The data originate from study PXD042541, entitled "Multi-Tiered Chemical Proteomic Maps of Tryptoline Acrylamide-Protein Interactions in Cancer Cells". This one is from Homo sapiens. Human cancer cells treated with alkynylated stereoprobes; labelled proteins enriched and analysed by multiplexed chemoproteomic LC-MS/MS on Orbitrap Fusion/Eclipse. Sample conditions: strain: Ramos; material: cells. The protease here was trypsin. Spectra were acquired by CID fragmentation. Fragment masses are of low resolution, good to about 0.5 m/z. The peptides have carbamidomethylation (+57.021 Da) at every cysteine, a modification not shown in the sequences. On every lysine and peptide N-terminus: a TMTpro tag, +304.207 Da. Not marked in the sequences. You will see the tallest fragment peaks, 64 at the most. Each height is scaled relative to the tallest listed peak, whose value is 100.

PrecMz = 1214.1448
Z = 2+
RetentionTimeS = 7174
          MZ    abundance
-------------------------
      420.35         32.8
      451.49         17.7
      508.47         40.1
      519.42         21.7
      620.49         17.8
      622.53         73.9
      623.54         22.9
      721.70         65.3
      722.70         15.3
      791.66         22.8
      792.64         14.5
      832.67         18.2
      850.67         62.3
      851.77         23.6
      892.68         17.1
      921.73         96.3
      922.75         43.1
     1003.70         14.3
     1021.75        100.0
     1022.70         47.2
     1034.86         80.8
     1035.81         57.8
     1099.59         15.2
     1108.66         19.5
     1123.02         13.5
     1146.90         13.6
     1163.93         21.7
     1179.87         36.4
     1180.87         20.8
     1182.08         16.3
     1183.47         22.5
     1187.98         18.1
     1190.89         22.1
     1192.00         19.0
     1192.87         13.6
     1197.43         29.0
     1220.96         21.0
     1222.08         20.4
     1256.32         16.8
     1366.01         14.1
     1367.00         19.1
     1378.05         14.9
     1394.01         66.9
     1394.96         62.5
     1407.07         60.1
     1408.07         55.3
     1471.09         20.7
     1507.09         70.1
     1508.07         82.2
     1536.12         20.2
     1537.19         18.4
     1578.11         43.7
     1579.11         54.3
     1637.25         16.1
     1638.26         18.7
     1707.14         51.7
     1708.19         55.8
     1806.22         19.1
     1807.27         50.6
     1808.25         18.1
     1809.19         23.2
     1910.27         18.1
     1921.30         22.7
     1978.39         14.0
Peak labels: 451.49 (y1), 508.47 (y2), 622.53 (y3), 721.70 (y4), 850.67 (y5), 921.73 (y6), 1034.86 (y7), 1220.96 (y8), 1407.07 (y9), 1536.12 (y10), 1637.25 (y11), 420.35 (b1), 519.42 (b2), 620.49 (b3), 791.66 (b5), 892.68 (b6), 1021.75 (b7), 1394.01 (b9), 1507.09 (b10), 1578.11 (b11), 1707.14 (b12), 1806.22 (b13), 832.67 (y5-H2O), 1003.70 (b7-H2O), 1190.89 (b8-NH3), 623.54 (y3 iso1), 722.70 (y4 iso1), 792.64 (b5 iso1), 851.77 (y5 iso1), 922.75 (y6 iso1), 1022.70 (b7 iso1), 1035.81 (y7 iso1), 1192.00 (b8-NH3 iso1), 1222.08 (y8 iso1), 1394.96 (b9 iso1), 1408.07 (y9 iso1), 1508.07 (b10 iso1), 1537.19 (y10 iso1), 1638.26 (y11 iso1), 1708.19 (b12 iso1)
Candidate: DVTGNTEWWLAEVNGK
Est. probability: 0.99
Theoretical neutral mass: 2426.2727 Da
Error: +1.0 ppm
Share of listed intensity explained: 76%
Bond coverage: 14 of 15
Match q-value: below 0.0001
Species: Homo sapiens
Precursor neutral mass: 2426.275 Da